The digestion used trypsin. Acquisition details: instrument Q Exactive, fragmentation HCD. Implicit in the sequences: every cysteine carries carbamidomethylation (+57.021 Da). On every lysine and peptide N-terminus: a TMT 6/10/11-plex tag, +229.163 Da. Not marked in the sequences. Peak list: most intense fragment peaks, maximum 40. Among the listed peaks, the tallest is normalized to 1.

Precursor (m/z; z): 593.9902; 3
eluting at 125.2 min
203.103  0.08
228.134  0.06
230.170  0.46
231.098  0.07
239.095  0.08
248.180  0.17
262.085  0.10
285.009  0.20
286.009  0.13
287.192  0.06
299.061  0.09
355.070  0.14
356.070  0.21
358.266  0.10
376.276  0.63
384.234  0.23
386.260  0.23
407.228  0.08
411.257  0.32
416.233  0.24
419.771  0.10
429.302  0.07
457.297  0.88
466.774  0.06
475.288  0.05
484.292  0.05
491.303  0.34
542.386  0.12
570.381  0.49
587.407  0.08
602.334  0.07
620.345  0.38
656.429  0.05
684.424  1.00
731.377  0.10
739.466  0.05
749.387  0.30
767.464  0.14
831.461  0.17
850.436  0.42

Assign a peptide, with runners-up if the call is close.
GVAINM(ox)VTEEDK
ID confidence: very high
Next best: -

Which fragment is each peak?
y1+ at 376.276, y2+ at 491.303, y3+ at 620.345, y4+ at 749.387, y5+ at 850.436, b1+ at 287.192, b2+ at 386.260, b3+ at 457.297, b4+ at 570.381, b5+ at 684.424, b6+ at 831.461, y3-H2O+ at 602.334, y4-H2O+ at 731.377, b6-CH4SO+ at 767.464, a2+ at 358.266, a3+ at 429.302, a4+ at 542.386, a5+ at 656.429, internal-TE-CO at 203.103, internal-IN at 228.134, internal-TE at 231.098, internal-NM(ox) at 262.085, whole tag at 230.170

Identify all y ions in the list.
y1, y2, y3, y4 and y5.

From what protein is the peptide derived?
Eukaryotic initiation factor 4A-I (EIF4A1, P60842), residues 370 to 381.

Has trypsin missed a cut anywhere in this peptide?
None.

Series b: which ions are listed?
b1, b2, b3, b4, b5 and b6.